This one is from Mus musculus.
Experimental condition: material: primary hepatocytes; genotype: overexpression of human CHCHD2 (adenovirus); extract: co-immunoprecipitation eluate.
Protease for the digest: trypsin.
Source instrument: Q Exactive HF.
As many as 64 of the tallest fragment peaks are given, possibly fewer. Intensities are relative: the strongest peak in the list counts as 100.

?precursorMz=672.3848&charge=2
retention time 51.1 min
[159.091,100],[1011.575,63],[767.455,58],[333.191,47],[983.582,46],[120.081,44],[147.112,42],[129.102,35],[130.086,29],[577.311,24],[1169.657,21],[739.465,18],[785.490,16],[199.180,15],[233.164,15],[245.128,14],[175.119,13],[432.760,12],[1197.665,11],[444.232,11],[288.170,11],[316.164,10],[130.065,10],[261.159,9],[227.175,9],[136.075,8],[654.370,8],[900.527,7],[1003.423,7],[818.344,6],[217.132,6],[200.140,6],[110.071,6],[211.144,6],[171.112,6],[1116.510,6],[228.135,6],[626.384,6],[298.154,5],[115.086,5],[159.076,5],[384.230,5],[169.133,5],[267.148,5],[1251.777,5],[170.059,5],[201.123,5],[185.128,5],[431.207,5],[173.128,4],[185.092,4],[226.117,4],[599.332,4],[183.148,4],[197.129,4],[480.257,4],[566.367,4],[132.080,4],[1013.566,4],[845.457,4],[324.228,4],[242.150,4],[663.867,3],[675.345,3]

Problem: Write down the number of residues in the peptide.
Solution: 10 residues long.

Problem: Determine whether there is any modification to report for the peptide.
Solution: None to report.

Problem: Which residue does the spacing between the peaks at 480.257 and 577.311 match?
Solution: The spacing comes out at 97.054. That corresponds to proline (P), residue mass 97.053.

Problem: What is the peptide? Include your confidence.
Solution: WTRPLLPFWK
Match probability: 0.99

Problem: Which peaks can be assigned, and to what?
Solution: 120.081: immonium F, 129.102: y1-H2O, 130.086: y1-NH3, 147.112: y1, 159.091: immonium W, 183.148: int(PL-CO), 199.180: int(LL-CO), 211.144: int(PL), 217.132: int(PF-CO), 227.175: int(LL), 245.128: int(PF), 316.164: y2-NH3, 324.228: int(PLL), 333.191: y2, 384.230: b6^2+, 431.207: int(PFW), 432.760: b7^2+, 444.232: b3, 480.257: y3, 577.311: y4, 599.332: b9^2+, 654.370: b5, 663.867: p-NH3^2+, 767.455: b6, 900.527: y7, 983.582: a8, 1011.575: b8, 1169.657: a9, 1197.665: b9

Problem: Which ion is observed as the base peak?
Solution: That peak, m/z 159.091, is immonium W: the immonium ion of tryptophan.